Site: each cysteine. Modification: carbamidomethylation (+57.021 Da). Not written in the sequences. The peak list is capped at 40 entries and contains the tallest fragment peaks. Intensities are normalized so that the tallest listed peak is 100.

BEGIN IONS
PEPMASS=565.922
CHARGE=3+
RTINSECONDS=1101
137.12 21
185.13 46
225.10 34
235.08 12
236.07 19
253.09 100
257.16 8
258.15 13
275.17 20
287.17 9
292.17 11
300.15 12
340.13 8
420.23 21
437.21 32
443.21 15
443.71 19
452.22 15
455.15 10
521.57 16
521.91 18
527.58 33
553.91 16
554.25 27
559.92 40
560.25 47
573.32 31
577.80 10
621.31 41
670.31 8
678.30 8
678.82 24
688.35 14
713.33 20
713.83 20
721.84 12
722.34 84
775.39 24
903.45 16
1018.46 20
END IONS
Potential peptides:
* DHSDSK[+8.0142]DQSDK[+8.0142]HDR[+10.0083] (99%)
PTMs: a heavy SILAC label on K6, a heavy SILAC label on K11 and a heavy SILAC label on R14
Elemental formula: C46[13C]18H100N16[15N]8O29
Theoretical neutral mass: 1694.7455 Da
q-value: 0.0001
Taxon: Homo sapiens
Measured neutral mass: 1694.744 Da
Matched peaks: 185.13 (y1+), 300.15 (y2+), 437.21 (y3+), 573.32 (y4+), 287.17 (y4++), 688.35 (y5+), 775.39 (y6+), 903.45 (y7+), 452.22 (y7++), 1018.46 (y8+), 577.80 (y9++), 621.31 (y10++), 678.82 (y11++), 722.34 (y12++), 527.58 (y13+++), 253.09 (b2+), 340.13 (b3+), 455.15 (b4+), 678.30 (b6+), 443.21 (y7-H2O++), 443.71 (y7-NH3++), 670.31 (y11-NH3++), 713.33 (y12-H2O++), 713.83 (y12-NH3++), 235.08 (b2-H2O+), 225.10 (a2+), 559.92 (p-H2O+++), 560.25 (p-NH3+++)

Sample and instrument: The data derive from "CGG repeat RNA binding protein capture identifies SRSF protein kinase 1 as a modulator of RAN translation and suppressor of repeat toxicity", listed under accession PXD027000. Species sampled: Homo sapiens. Sample details: strain: HEK293T; material: cells; extract: FLAG pull-down of PP7-tagged RNA. Digest: trypsin. The spectra come from Orbitrap Fusion, and fragmentation was by HCD.